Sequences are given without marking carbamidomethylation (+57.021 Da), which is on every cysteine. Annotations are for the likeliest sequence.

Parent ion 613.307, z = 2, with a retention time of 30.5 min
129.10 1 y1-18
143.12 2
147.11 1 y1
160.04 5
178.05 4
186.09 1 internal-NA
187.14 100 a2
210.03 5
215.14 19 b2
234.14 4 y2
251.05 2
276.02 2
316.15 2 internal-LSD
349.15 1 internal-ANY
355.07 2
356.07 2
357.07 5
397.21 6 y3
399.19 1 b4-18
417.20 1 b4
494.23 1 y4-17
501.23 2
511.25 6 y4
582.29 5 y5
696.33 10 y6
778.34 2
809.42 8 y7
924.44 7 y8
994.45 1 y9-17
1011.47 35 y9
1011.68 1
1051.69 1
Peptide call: TLSDINANYSK
Probability correct: 99%
Alternatives: nothing close
Modifications: none
Calculated monoisotopic mass: 1224.5986 Da
Explained intensity: 86%
Measured neutral mass: 1224.599 Da
Stretches of unproven order: T1-L2

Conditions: Virions purified by sucrose gradient, lysed in 0.5% SDS at 65°C, TCA precipitated, reduced with DTT, alkylated with iodoacetamide, trypsin digested; nanoLC-MS/MS on EASY-nLC 1200 with Q Exactive Plus, Mascot search. Experimental condition: organism: Medusavirus; material: purified virus particles; extract: whole virion proteins, tryptic digest; genome: AP018495. Peptides were generated by digestion with trypsin. Mass spectrometer: Q Exactive Plus.